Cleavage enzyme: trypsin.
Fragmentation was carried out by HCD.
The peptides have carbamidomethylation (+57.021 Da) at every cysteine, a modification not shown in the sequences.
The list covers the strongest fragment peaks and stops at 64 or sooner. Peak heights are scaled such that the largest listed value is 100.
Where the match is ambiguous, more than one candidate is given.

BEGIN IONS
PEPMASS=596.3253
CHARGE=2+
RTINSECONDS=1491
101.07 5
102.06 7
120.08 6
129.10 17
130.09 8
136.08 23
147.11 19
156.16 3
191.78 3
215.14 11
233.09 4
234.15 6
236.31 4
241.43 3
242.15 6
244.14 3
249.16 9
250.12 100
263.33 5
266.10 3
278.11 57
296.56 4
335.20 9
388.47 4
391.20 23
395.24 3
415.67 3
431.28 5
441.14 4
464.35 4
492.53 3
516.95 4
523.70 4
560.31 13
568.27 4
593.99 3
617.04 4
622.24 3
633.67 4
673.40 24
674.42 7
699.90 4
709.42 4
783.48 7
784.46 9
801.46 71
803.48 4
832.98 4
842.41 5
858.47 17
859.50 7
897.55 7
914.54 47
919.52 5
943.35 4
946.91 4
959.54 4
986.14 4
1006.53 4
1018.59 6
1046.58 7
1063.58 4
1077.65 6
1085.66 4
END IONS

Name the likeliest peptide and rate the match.
NYIQIERQK
Probability: 0.99

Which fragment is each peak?
* 147.11 = y1
* 431.28 = y3
* 560.31 = y4
* 673.40 = y5
* 801.46 = y6
* 914.54 = y7
* 278.11 = b2
* 391.20 = b3
* 129.10 = y1-18
* 130.09 = y1-17
* 250.12 = a2
* 101.07 = imm. Q
* 102.06 = imm. E
* 136.08 = imm. Y

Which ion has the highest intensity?
You are looking at a2 at m/z 250.12, which corresponds to the first 2 residues (NY), charge 1+, minus CO.

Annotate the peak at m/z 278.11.
m/z: 278.11 | Ion: b2 | Description: the first 2 residues (NY), charge 1+

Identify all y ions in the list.
y1, y3, y4, y5, y6 and y7.